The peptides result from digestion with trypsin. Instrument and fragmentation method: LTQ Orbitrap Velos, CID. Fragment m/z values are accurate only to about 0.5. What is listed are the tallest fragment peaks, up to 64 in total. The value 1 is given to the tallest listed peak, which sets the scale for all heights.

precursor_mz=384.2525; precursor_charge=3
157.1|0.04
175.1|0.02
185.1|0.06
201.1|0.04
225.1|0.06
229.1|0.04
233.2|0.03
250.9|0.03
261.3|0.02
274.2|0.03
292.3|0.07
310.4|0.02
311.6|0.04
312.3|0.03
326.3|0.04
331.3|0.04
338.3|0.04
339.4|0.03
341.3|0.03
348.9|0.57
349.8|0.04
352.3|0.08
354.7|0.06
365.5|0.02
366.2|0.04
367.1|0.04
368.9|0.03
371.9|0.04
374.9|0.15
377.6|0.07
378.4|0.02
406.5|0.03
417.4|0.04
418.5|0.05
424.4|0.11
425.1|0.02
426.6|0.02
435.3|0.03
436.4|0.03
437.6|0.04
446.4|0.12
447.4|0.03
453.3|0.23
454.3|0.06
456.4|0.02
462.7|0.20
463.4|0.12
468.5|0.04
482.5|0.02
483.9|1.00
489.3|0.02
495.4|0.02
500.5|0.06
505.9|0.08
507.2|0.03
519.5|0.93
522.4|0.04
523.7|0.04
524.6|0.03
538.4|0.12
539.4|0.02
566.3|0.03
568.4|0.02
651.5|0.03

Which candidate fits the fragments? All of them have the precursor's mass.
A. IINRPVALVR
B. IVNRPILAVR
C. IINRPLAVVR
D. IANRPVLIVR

D, peptide IANRPVLIVR. b and y ions matched in the spectrum: 6 for A, 4 for B, 7 for C and 12 for D.

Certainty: very strong
Identified fragments: y1 at 175.1 | b2 at 185.1 | y2 at 274.2 | y6++ at 348.9 | y8++ at 483.9 | y9++ at 519.5 | b6 at 651.5